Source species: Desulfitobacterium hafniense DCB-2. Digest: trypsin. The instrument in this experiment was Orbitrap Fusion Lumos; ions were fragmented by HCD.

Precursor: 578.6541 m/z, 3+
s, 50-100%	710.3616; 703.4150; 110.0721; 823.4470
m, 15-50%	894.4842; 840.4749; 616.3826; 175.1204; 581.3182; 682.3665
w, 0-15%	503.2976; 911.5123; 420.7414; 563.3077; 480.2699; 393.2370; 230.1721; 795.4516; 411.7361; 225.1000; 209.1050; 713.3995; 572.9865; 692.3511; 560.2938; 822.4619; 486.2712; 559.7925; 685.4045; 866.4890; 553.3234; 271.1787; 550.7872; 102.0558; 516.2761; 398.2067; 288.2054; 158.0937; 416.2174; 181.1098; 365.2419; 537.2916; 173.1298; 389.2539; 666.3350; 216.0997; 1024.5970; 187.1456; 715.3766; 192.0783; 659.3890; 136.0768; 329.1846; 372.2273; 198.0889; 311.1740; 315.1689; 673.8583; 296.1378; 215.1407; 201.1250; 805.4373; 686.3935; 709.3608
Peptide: [+229.1629]-YSTELAHSINTIR
Probability correct: 0.99
Precursor mass error: +5.4 ppm
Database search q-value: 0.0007
Source protein: Glutamine synthetase catalytic region (Dhaf_1327, B8G265)
Taxon: Desulfitobacterium hafniense
Precursor neutral mass: 1732.940 Da
Order taken from the database: none
Fragment ions:
b4 710.3616
y6 703.4150
H immonium 110.0721
b5 823.4470
b6 894.4842
y7 840.4749
y5 616.3826
y1 175.1204
b3 581.3182
a4 682.3665
y4 503.2976
y8 911.5123
y7^2 420.7414
b3-H2O 563.3077
b2 480.2699
b1 393.2370
tag ion 230.1721
a5 795.4516
y7-H2O^2 411.7361
int. HS 225.1000
int. AH 209.1050
b4-H2O 692.3511
b8^2 iso1 560.2938
y7-H2O 822.4619
y4-NH3 486.2712
b8^2 559.7925
y6-H2O 685.4045
a6 866.4890
a3 553.3234
y2-NH3 271.1787
b8-H2O^2 550.7872
E immonium 102.0558
b7^2 516.2761
y2 288.2054
y1-NH3 158.0937
int. SINT 416.2174
int. AH-CO 181.1098
a1 365.2419
int. SI-CO 173.1298
y3 389.2539
int. NT 216.0997
y9 1024.5970
int. TI-CO 187.1456
Y immonium 136.0768
int. INT 329.1846
y3-NH3 372.2273
int. NT-H2O 198.0889
int. INT-H2O 311.1740
int. SIN 315.1689
int. AHS 296.1378
int. TI 215.1407
int. SI 201.1250
b5-H2O 805.4373
y6-NH3 686.3935